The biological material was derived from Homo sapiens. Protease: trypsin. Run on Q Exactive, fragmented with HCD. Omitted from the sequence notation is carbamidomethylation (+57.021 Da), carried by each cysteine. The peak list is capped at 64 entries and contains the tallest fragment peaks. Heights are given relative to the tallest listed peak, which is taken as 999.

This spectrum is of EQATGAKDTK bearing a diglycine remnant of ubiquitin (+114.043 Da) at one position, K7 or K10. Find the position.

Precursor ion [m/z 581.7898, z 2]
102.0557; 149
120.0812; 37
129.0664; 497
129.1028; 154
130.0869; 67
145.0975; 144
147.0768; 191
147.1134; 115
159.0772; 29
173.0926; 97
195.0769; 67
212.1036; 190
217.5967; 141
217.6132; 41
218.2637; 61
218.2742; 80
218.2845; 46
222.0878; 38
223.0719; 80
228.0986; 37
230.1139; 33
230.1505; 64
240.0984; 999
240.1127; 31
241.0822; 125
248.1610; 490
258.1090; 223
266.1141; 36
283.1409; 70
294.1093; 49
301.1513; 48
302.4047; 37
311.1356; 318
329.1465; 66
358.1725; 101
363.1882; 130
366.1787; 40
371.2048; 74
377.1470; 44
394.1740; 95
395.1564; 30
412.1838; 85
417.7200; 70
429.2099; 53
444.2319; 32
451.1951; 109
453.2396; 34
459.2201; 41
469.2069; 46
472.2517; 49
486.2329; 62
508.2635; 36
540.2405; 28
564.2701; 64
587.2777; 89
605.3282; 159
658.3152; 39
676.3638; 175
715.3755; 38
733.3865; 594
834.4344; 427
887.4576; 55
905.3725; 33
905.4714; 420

The modified residue is K7: EQATGAK[+114.0429]DTK. For y1 at 147.1134, y2 at 248.1610 and y3 at 363.1882, K7 gives a match and placement on K10 gives none.

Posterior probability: 0.99
Identified fragments: 102.0557 is a1; 129.0664 is internal GA; 129.1028 is y1-H2O; 130.0869 is y1-NH3; 145.0975 is internal AT-CO; 147.1134 is y1; 159.0772 is internal TG; 173.0926 is internal AT; 230.1139 is a2; 230.1505 is y2-H2O; 240.0984 is b2-H2O; 241.0822 is b2-NH3; 248.1610 is y2; 258.1090 is b2; 301.1513 is a3; 311.1356 is b3-H2O; 329.1465 is b3; 358.1725 is internal K[+114.0429]D; 363.1882 is y3; 371.2048 is internal GAK[+114.0429]; 412.1838 is b4-H2O; 417.7200 is y7²⁺; 429.2099 is internal AK[+114.0429]D; 444.2319 is y8-H2O²⁺; 453.2396 is y8²⁺; 459.2201 is internal K[+114.0429]DT; 469.2069 is b5-H2O; 472.2517 is internal TGAK[+114.0429]; 486.2329 is internal GAK[+114.0429]D; 508.2635 is y9-H2O²⁺; 540.2405 is b6-H2O; 605.3282 is y4; 676.3638 is y5; 715.3755 is y6-H2O; 733.3865 is y6; 834.4344 is y7; 887.4576 is y8-H2O; 905.4714 is y8